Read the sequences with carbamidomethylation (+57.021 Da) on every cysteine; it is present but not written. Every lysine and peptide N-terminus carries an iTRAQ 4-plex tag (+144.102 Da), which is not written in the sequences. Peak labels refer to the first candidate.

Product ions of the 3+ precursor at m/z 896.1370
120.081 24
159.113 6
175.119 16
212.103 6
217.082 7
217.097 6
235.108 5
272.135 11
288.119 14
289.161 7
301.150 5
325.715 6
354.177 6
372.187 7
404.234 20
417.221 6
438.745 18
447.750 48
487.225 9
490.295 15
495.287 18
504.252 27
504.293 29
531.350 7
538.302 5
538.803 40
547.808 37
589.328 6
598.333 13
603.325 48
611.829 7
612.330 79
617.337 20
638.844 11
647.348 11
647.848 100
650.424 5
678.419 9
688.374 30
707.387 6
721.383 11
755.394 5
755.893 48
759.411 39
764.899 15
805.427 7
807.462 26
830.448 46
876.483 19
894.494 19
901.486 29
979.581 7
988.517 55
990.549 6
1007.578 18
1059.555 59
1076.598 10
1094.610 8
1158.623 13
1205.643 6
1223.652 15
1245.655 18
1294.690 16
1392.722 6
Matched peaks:
- 175.119: y1 +R
- 289.161: y2 +N
- 417.221: y3 +Q
- 504.252: y4 +S
- 617.337: y5 +L
- 688.374: y6 +A
- 759.411: y7 +A
- 830.448: y8 +A
- 901.486: y9 +A
- 988.517: y10 +S
- 1059.555: y11 +A
- 1158.623: y12 +V
- 1245.655: y13 +S
- 1392.722: y14 +F
- 531.350: b2 +KN
- 678.419: b3 +F
- 807.462: b4 +E
- 404.234: b4²⁺
- 894.494: b5 +S
- 447.750: b5²⁺
- 1007.578: b6 +L
- 504.293: b6²⁺
- 1094.610: b7 +S
- 547.808: b7²⁺
- 1223.652: b8 +E
- 612.330: b8²⁺
- 1294.690: b9 +A
- 647.848: b9²⁺
- 721.383: b10²⁺ +F
- 764.899: b11²⁺ +S
- 272.135: y2-NH3
- 487.225: y4-NH3
- 876.483: b5-H2O
- 438.745: b5-H2O²⁺
- 990.549: b6-NH3
- 495.287: b6-H2O²⁺
- 1076.598: b7-H2O
- 538.803: b7-H2O²⁺
- 1205.643: b8-H2O
- 603.325: b8-H2O²⁺
- 638.844: b9-H2O²⁺
- 755.893: b11-H2O²⁺
- 805.427: b12-H2O²⁺
- 650.424: a3
- 979.581: a6
- 217.082: internal ES
- 217.097: internal FS-H2O
- 235.108: internal FS
- 288.119: internal SEA
- 301.150: internal ASAA
- 120.081: Imm-F
Sequence: KNFESLSEAFSVASAAAALSQNR
Reliability: very strong, 99%
Modified residues: only the fixed ones
Elemental formula: C111[13C]6H188N32[15N]2O38
Share of listed intensity explained: 92%
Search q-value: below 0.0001

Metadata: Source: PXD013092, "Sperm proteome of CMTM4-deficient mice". Organism(s): Mus musculus. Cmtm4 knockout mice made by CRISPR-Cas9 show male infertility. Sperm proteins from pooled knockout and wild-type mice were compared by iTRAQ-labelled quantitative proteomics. Conditions of this sample: material: sperm; itraq mix: Cmtm4 knockout and wild type. The peptides come from proteins digested with trypsin. Instrument = Q Exactive.